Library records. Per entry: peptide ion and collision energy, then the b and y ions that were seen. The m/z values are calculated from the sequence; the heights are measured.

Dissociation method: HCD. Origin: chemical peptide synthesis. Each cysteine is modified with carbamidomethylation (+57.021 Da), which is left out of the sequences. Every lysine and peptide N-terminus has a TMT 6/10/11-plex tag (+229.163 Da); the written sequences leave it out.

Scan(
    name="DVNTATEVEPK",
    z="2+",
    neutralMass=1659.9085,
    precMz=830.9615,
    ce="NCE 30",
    m_z=[345.197, 376.276, 444.266, 473.328, 558.308, 602.371, 659.356, 701.440, 730.393, 931.530, 960.484, 1059.552, 1103.615, 1188.595, 1217.657],
    I=[20, 7, 16, 100, 10, 13, 6, 8, 16, 12, 16, 13, 6, 27, 7],
    ann=["b1", "y1", "b2", "y2", "b3", "y3", "b4", "y4", "b5", "y6", "b7", "b8", "y8", "b9", "y9"]
)

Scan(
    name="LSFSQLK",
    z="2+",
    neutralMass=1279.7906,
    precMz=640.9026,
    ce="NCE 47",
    m_z=[343.254, 376.276, 430.286, 489.360, 577.355, 617.418, 664.387, 704.450, 792.445, 851.519, 905.529, 938.551],
    I=[100, 89, 75, 36, 26, 10, 27, 16, 20, 6, 4, 10],
    ann=["b1", "y1", "b2", "y2", "b3", "y3", "b4", "y4", "b5", "y5", "b6", "y6"]
)

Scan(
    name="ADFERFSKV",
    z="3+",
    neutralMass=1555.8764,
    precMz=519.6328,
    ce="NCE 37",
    m_z=[118.086, 301.207, 416.234, 424.727, 433.276, 475.344, 498.261, 562.376, 563.303, 571.332, 628.845, 692.345, 709.445, 1082.547],
    I=[2, 10, 92, 24, 31, 24, 2, 51, 41, 100, 10, 45, 37, 2],
    ann=["y1", "b1", "b2", "b5++", "y5++", "y2", "b6++", "y3", "b3", "y7++", "y8++", "b4", "y4", "b7"]
)

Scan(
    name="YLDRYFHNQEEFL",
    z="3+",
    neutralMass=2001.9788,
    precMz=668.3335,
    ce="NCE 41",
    m_z=[132.102, 279.170, 389.226, 393.234, 470.758, 506.318, 544.292, 612.822, 621.345, 669.843, 733.873, 777.446, 798.394, 862.915, 1087.577, 1224.636],
    I=[30, 37, 35, 32, 13, 14, 74, 100, 63, 86, 32, 4, 24, 8, 8, 2],
    ann=["y1", "y2", "b4++", "b1", "b5++", "b2", "b6++", "b7++", "b3", "b8++", "b9++", "b4", "b10++", "b11++", "b6", "b7"]
)

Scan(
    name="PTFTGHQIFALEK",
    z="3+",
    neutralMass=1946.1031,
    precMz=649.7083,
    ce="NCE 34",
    m_z=[376.276, 428.271, 435.737, 499.766, 505.318, 556.309, 575.339, 618.402, 629.843, 665.361, 676.387, 689.440, 733.408, 836.508, 870.467, 949.592, 1077.651],
    I=[20, 1, 28, 100, 23, 21, 2, 19, 8, 5, 4, 21, 15, 22, 9, 7, 1],
    ann=["y1", "b2", "b6++", "b7++", "y2", "b8++", "b3", "y3", "b9++", "b10++", "b4", "y4", "b5", "y5", "b6", "y6", "y7"]
)

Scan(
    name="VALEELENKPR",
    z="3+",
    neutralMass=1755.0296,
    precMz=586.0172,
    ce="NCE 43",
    m_z=[175.119, 272.172, 315.218, 329.239, 372.240, 400.276, 436.761, 493.303, 513.360, 557.825, 622.346, 629.430, 642.402, 678.888, 714.406, 742.940, 743.473, 771.445, 872.515, 884.529, 985.599, 1013.572, 1114.642, 1127.615, 1243.684, 1356.768, 1427.806],
    I=[37, 63, 8, 79, 42, 97, 6, 48, 77, 19, 12, 6, 100, 18, 49, 13, 47, 94, 22, 21, 21, 16, 16, 8, 24, 10, 16],
    ann=["y1", "y2", "y3++", "b1", "y4++", "b2", "y5++", "y6++", "b3", "y7++", "y8++", "y3", "b4", "y9++", "y10++", "b9++", "y4", "b5", "y5", "b6", "y6", "b7", "y7", "b8", "y8", "y9", "y10"]
)

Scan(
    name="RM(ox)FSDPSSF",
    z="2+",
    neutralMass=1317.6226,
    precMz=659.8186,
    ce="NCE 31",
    m_z=[166.086, 253.118, 386.271, 437.203, 441.721, 490.247, 533.763, 577.279, 882.434, 1066.519],
    I=[6, 9, 1, 20, 100, 3, 4, 6, 13, 1],
    ann=["y1", "y2", "b1", "y4", "b5++", "b6++", "b7++", "b8++", "b5", "b7"]
)

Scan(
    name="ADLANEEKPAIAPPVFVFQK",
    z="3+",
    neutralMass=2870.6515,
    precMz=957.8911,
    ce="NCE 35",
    m_z=[301.207, 376.276, 416.234, 504.334, 529.318, 547.334, 595.860, 600.355, 651.403, 665.374, 713.901, 714.398, 749.419, 750.471, 805.961, 841.480, 843.441, 890.006, 897.540, 938.533, 950.595, 972.484, 988.067, 996.608, 1015.116, 1061.601, 1079.637, 1093.661, 1111.135, 1136.659, 1172.177, 1184.669, 1190.714, 1228.719, 1261.751, 1286.233, 1329.741, 1374.835, 1426.794, 1445.872, 1497.831, 1542.925, 1610.915, 1681.953],
    I=[11, 33, 50, 28, 16, 3, 41, 15, 69, 72, 15, 20, 98, 26, 76, 87, 17, 6, 33, 2, 6, 28, 7, 8, 2, 5, 1, 34, 2, 2, 3, 1, 100, 3, 30, 1, 18, 5, 4, 3, 9, 18, 12, 17],
    ann=["b1", "y1", "b2", "y2", "b3", "y7++", "y8++", "b4", "y3", "b8++", "b9++", "b5", "b10++", "y4", "b11++", "b12++", "b6", "b13++", "y5", "b14++", "y13++", "b7", "b15++", "y6", "y14++", "b16++", "y15++", "y7", "b17++", "y16++", "y17++", "b18++", "y8", "y18++", "y9", "y19++", "b8", "y10", "b9", "y11", "b10", "y12", "b11", "b12"]
)

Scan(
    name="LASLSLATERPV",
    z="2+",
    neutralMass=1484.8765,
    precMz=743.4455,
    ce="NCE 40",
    m_z=[118.086, 215.139, 343.254, 371.240, 414.291, 500.283, 501.323, 601.330, 614.407, 636.380, 672.367, 684.906, 701.440, 785.452, 814.524, 872.484, 885.561, 985.568, 986.608, 1072.600, 1115.651, 1143.637, 1271.752],
    I=[2, 86, 100, 47, 57, 6, 56, 10, 45, 48, 14, 5, 88, 10, 32, 24, 36, 13, 15, 30, 10, 49, 4],
    ann=["y1", "y2", "b1", "y3", "b2", "y4", "b3", "y5", "b4", "b10++", "y6", "b11++", "b5", "y7", "b6", "y8", "b7", "y9", "b8", "y10", "b9", "y11", "b10"]
)

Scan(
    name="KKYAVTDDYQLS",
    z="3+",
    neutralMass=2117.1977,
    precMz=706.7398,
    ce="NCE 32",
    m_z=[106.050, 219.134, 347.193, 472.847, 554.378, 587.428, 589.897, 639.431, 689.955, 747.468, 804.982, 886.513, 950.543],
    I=[5, 22, 1, 3, 3, 3, 8, 12, 5, 18, 100, 44, 41],
    ann=["y1", "y2", "y3", "b2++", "b3++", "b1", "b4++", "b5++", "b6++", "b7++", "b8++", "b9++", "b10++"]
)

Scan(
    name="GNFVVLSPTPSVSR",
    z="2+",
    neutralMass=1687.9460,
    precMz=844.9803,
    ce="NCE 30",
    m_z=[647.371, 743.405, 746.440, 830.437, 859.524, 943.521, 946.556],
    I=[100, 50, 50, 50, 50, 50, 50],
    ann=["b4", "y7", "b5", "y8", "b6", "y9", "b7"]
)

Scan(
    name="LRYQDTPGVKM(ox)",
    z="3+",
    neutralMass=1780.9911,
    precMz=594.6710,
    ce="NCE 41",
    m_z=[166.053, 250.181, 331.713, 343.254, 388.731, 395.742, 439.254, 453.256, 499.355, 503.780, 523.311, 552.306, 580.817, 630.351, 662.419, 679.401, 776.454, 790.477, 905.504, 1006.552, 1160.626, 1259.695],
    I=[3, 9, 3, 6, 4, 9, 4, 100, 3, 12, 4, 3, 23, 9, 9, 4, 4, 4, 28, 5, 7, 5],
    ann=["y1", "b2++", "b3++", "b1", "y5++", "b4++", "y6++", "b5++", "b2", "b6++", "y2", "b7++", "b8++", "b9++", "b3", "y4", "y5", "b4", "b5", "b6", "b8", "b9"]
)

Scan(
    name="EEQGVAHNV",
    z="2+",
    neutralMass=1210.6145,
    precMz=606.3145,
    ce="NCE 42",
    m_z=[118.086, 232.129, 359.213, 369.188, 440.225, 488.255, 490.754, 547.775, 616.314, 673.335, 772.404, 843.441],
    I=[1, 7, 12, 13, 3, 18, 7, 3, 20, 100, 88, 80],
    ann=["y1", "y2", "b1", "y3", "y4", "b2", "b7++", "b8++", "b3", "b4", "b5", "b6"]
)